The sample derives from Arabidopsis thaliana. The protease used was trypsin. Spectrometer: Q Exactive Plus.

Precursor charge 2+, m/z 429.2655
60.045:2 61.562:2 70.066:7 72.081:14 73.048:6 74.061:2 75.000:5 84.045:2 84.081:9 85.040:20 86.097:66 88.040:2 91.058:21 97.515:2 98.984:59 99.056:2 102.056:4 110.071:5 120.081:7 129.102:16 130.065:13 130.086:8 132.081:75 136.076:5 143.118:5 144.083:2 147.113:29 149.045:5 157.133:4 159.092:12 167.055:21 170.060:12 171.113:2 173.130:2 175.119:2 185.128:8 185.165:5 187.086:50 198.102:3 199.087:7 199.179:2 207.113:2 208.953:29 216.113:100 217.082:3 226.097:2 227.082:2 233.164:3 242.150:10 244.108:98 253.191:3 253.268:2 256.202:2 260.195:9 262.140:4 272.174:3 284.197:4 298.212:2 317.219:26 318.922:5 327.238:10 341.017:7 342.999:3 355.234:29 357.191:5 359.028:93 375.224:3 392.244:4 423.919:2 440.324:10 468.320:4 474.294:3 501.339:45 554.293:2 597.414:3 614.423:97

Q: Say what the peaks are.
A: 147.113 is y(1), 260.195 is y(2), 317.219 is y(3), 501.339 is y(5), 614.423 is y(6), 244.108 is b(2), 357.191 is b(3), 129.102 is y(1)-H2O, 130.086 is y(1)-NH3, 392.244 is y(7)-NH3^2, 226.097 is b(2)-H2O, 216.113 is a(2), 143.118 is internal LG-CO, 157.133 is internal LA-CO, 171.113 is internal LG, 185.128 is internal LA, 242.150 is internal ALG, 284.197 is internal LGI, 298.212 is internal LAL, 355.234 is internal LALG, 84.081 is imm(K-NH3), 86.097 is imm(L/I), 159.092 is imm(W)

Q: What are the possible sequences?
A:
1. GWLALGIK, 0.99

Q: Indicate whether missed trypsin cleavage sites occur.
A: The peptide contains none.

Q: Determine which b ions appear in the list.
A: b2 and b3.